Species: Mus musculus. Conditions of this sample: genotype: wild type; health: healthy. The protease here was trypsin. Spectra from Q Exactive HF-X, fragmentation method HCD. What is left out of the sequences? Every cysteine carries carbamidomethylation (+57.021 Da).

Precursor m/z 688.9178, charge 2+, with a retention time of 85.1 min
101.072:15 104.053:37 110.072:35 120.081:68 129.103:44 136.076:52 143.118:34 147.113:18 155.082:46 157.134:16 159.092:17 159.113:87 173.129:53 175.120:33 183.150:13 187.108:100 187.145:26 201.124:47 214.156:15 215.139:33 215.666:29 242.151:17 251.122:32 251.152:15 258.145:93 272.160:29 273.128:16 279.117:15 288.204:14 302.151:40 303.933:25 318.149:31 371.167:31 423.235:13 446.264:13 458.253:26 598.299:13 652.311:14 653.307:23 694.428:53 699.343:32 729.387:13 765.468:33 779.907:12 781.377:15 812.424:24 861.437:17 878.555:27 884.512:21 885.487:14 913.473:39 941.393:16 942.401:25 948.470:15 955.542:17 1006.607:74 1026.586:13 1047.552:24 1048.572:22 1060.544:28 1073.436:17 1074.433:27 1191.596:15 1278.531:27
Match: SVAIGALAPLSHLK
Match confidence: firm
PTMs: none; Monoisotopic mass: 1375.8187 Da; Backbone bonds with an ion: 7 of 13; From protein: Immunoglobulin superfamily containing leucine-rich repeat protein (Islr, Q6GU68); Residues: 88-101; Taxon: Mus musculus; Precursor neutral mass: 1375.821 Da; Order not shown by the fragments: S1-V2, G5-A6, P9-L13
Explained peaks: 147.113: y1, 694.428: y6, 765.468: y7, 878.555: y8, 1006.607: y10, 187.108: b2, 258.145: b3, 129.103: y1-H2O, 159.113: a2, 242.151: internal-AIG, 110.072: imm H